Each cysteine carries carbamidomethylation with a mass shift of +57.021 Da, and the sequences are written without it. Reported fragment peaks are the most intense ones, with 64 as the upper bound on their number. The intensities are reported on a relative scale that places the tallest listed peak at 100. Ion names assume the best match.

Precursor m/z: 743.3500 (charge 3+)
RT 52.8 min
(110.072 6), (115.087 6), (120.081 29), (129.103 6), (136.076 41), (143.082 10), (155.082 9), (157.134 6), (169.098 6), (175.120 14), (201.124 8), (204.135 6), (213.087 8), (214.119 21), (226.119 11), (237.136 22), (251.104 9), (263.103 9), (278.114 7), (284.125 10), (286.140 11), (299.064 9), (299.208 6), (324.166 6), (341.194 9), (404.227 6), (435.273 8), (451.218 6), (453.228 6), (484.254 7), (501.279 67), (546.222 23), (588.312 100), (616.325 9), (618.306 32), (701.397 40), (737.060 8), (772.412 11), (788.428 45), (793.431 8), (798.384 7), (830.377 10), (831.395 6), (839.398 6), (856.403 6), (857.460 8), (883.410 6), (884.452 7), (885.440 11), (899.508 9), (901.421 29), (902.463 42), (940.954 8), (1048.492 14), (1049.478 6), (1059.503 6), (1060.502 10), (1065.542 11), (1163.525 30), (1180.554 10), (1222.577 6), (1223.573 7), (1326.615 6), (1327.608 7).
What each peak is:
175.120: y1+ +R
404.227: y3+ +TQ
501.279: y4+ +P
588.312: y5+ +S
701.397: y6+ +L
788.428: y7+ +S
902.463: y8+ +N
1065.542: y9+ +Y
1180.554: y10+ +D
237.136: b2+ +VH
324.166: b3+ +S
618.306: b5+ +FF
830.377: b7+ +PD
901.421: b8+ +A
451.218: b8++
1048.492: b9+ +F
1163.525: b10+ +D
484.254: y4-NH3+
286.140: y5-NH3++
884.452: y8-H2O+
885.440: y8-NH3+
453.228: b4-H2O+
883.410: b8-H2O+
201.124: int. SL
213.087: int. PD
263.103: int. FD
278.114: int. YN
284.125: int. PDA
546.222: int. PDAFD
110.072: imm(H)
120.081: imm(F)
136.076: imm(Y)
Top hit: VHSFFPDAFDYNSLSPTQR
Confidence: 0.90
PTMs: none; Elemental formula: C102H142N26O31; Mass error: -2.4 ppm; Bonds covered: 14 of 18; From protein: Smoothelin-like protein 2 (SMTNL2, Q2TAL5); Residues: 390-408; Species: Homo sapiens; Measured neutral mass: 2227.028 Da; Order not shown by the fragments: V1-H2, P6-D7, T17-Q18

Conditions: The sample was sourced from Homo sapiens. Which fragmentation method? HCD.